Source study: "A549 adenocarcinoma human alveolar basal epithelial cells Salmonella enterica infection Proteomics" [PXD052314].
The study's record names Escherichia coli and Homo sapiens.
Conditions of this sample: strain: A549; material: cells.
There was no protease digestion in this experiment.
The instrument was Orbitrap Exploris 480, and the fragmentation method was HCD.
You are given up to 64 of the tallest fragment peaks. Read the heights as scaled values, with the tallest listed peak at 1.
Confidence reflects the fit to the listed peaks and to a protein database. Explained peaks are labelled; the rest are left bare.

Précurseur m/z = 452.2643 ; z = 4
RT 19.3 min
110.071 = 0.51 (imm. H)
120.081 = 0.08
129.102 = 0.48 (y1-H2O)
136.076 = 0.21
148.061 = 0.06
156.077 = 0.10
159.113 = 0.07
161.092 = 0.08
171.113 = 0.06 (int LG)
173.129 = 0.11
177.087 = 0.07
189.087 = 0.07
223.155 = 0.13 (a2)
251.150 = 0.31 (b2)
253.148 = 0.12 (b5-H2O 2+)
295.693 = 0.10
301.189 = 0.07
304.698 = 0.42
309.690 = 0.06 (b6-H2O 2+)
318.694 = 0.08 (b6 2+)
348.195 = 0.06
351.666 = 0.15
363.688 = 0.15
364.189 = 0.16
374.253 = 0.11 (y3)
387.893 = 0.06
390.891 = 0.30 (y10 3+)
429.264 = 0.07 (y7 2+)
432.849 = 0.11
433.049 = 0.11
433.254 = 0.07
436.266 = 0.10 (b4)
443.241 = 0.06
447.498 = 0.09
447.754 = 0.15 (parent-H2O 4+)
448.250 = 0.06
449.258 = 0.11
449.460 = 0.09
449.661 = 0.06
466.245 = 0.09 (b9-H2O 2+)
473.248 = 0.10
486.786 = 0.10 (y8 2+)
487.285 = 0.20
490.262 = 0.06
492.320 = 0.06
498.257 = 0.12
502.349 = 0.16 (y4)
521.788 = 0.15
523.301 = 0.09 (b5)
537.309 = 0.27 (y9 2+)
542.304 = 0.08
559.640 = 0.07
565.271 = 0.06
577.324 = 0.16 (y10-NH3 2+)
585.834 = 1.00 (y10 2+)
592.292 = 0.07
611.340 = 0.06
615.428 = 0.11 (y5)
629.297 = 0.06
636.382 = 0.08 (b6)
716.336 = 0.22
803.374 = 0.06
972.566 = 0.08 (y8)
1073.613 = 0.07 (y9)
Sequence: HLGKSIPTDNQIKARK [near certain]
Elemental formula: C78H136N26O23; Calculated mass: 1805.0272 Da; Precursor error: +0.5 ppm; Explained intensity: 53%; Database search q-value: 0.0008; Protein's organism: Homo sapiens